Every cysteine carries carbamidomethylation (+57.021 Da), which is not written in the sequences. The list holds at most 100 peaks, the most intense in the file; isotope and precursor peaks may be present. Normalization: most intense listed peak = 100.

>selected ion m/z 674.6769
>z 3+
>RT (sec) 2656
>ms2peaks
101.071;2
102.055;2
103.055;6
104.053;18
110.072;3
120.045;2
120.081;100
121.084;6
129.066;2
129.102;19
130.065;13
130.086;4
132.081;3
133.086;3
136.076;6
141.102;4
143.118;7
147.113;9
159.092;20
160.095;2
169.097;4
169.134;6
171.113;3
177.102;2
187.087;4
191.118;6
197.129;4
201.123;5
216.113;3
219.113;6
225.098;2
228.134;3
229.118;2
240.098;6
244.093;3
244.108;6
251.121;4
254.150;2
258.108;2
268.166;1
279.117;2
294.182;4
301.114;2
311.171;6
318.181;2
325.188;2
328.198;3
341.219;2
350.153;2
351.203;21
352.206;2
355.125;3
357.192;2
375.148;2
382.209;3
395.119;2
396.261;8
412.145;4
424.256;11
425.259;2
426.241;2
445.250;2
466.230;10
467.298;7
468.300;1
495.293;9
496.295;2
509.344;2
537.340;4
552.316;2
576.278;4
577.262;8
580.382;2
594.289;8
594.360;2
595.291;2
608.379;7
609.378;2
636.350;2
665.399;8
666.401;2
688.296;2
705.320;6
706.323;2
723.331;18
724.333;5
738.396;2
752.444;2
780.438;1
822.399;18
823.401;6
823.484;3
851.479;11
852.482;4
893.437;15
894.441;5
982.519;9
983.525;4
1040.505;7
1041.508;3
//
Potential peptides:
- APVGGIIGWMFAVEQDGFK, probability 99%
Monoisotopic mass: 2021.0081 Da; Share of listed intensity explained: 86%; Backbone bonds with an ion: 17 of 18; Source protein: Nidogen-1 (NID1, P14543); Location: 488-506; Species: Homo sapiens; Order taken from the database: A1-P2
Labelled peaks: 120.08: F immonium, 351.20: y3, 159.09: W immonium, 129.10: y1-18, 723.33: y6, 822.40: y7, 104.05: M immonium, 893.44: y8, 424.26: internal PVGGI, 851.48: b9, 466.23: y4, 982.52: b10, 147.11: y1, 495.29: b6, 594.29: y5, 665.40: b8, 577.26: y5-17, 467.30: a6, 1040.51: y9, 143.12: internal GI-28, 608.38: b7, 219.11: internal FA, 121.08: F immonium iso1, 705.32: y6-18, 244.11: internal GW, 191.12: internal FA-28, 240.10: internal EQ-18, 823.40: y7 iso1, 311.17: internal PVGG, 169.13: internal PV-28, 724.33: y6 iso1, 894.44: y8 iso1, 201.12: internal VE-28, 197.13: internal PV, 251.12: internal MF-28, 130.09: y1-17, 169.10: b2, 852.48: b9 iso1, 576.28: y5-18, 537.34: internal PVGGII, 983.53: b10 iso1, 141.10: a2, 294.18: y2, 171.11: internal GI, 1041.51: y9 iso1, 244.09: internal QD, 216.11: internal GW-28, 823.48: a9, 228.13: internal GGI, 382.21: b5, 341.22: internal GGII, 254.15: internal PVG, 101.07: Q immonium, 229.12: internal VE, 496.30: b6 iso1, 279.12: internal MF, 666.40: b8 iso1, 102.06: E immonium, 352.21: y3 iso1, 425.26: internal PVGGI iso1, 325.19: b4, 706.32: y6-18 iso1, 580.38: a7, 375.15: internal GWM, 609.38: b7 iso1, 318.18: internal FAV, 258.11: internal EQ, 160.10: W immonium iso1, 350.15: internal MFA, 595.29: y5 iso1, 357.19: internal IGW, 301.11: internal QDG, 468.30: a6 iso1, 268.17: b3

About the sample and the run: The sample derives from Homo sapiens. Sample details: strain: EBV-transformed B-lymphoblastoid cell line; material: cells; medium: RPMI with 10% fetal calf serum; extract: HLA-DQ bound peptides, anti-DQ affinity purification and acid elution; method: nano-LC C18, Q Exactive data-dependent acquisition, positive mode. The spectra were recorded with HCD fragmentation.